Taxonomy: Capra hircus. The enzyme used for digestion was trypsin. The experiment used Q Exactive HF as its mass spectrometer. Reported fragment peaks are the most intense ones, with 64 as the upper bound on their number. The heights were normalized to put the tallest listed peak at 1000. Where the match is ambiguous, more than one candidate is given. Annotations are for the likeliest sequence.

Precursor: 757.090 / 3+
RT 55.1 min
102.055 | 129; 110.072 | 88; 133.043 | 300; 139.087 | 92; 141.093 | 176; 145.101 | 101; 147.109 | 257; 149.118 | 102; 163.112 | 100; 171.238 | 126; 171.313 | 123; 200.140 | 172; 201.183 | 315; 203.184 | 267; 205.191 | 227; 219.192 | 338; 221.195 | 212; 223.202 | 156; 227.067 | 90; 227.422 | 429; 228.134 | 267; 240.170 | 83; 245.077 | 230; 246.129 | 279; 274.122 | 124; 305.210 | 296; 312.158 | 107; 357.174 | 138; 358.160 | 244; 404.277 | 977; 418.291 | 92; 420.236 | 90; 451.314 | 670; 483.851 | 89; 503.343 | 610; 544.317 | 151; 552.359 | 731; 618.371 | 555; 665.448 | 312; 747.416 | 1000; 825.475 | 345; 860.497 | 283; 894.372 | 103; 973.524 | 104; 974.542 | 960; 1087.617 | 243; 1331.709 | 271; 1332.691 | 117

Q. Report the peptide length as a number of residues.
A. A total of 14 residues.

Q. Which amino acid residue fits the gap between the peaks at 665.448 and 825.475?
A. Difference 160.027, in line with cysteine (C) with carbamidomethylation (residue mass 160.031).

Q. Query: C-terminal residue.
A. Lysine, symbol K.

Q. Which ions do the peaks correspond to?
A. 451.314 [y1+ +K(itraq8)] | 552.359 [y2+ +T] | 665.448 [y3+ +L] | 825.475 [y4+ +C(cam)] | 404.277 [b1+ +(itraq8)-V] | 503.343 [b2+ +V] | 618.371 [b3+ +N(deam)] | 747.416 [b4+ +E] | 860.497 [b5+ +I] | 974.542 [b6+ +N] | 1087.617 [b7+ +I] | 1331.709 [b9+ +ED] | 200.140 [internal IN-CO] | 228.134 [internal IN] | 245.077 [internal N(deam)E] | 274.122 [internal LC(cam)] | 357.174 [internal EIN] | 358.160 [internal N(deam)EI] | 102.055 [imm E] | 133.043 [imm C(cam)] | 305.210 [whole tag]

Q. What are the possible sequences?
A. (itraq8)-VVN(deam)EINIEDLC(cam)LTK(itraq8)
Certainty: 0.99

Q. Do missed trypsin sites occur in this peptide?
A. None were missed.

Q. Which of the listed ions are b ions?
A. b1, b2, b3, b4, b5, b6, b7 and b9.

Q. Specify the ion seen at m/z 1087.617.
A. m/z 1087.617 = b7+; the first 7 residues (VVNEINI), charge 1+.